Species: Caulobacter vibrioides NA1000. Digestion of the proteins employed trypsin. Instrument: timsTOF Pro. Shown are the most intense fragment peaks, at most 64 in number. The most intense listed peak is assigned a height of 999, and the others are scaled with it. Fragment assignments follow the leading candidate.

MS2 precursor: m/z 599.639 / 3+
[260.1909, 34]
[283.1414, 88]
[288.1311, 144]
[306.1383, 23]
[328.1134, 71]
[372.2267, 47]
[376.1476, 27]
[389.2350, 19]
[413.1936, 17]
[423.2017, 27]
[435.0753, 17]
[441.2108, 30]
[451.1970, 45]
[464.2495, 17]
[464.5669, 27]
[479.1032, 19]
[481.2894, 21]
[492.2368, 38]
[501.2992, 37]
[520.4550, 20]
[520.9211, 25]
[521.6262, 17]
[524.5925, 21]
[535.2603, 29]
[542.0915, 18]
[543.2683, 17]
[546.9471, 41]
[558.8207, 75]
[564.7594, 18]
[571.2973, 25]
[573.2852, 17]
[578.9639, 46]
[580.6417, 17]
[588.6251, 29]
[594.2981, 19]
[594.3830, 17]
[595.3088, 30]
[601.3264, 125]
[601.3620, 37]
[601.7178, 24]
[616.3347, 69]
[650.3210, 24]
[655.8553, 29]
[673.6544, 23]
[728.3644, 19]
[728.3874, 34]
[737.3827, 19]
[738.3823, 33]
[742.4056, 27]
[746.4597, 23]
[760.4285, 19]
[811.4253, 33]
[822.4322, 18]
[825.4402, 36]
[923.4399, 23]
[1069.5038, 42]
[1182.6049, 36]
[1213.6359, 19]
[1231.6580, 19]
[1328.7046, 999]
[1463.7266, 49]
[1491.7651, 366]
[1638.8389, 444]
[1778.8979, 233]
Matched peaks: 389.2350 is y3 +ELK | 760.4285 is y6 +QKD | 501.2992 is y8^2+ +LK | 558.8207 is y9^2+ +D | 1231.6580 is y10 +D | 616.3347 is y10^2+ | 1328.7046 is y11 +P | 1491.7651 is y12 +Y | 1638.8389 is y13 +F | 546.9471 is y13^3+ | 742.4056 is y6-18 | 1213.6359 is y10-18 | 655.8553 is y11-18^2+ | 737.3827 is y12-18^2+ | 288.1311 is b3-18 | 451.1970 is b4-18 | 328.1134 is internal-PDD | 376.1476 is internal-YPD
Hits: {"GTFYPDDLKQKDELK": "99%"}
Modified residues: none
Monoisotopic mass: 1795.8992 Da
Share of listed intensity explained: 61%
Bonds covered: 8 of 14
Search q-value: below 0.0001
Protein match: DUF72 domain-containing protein (CCNA_03207, A0A0H3CBQ6)
Location: 44-58
Species: Caulobacter vibrioides
Residues whose order the peaks leave open: G1-T2, L8-K9, Q10-D12, E13-K15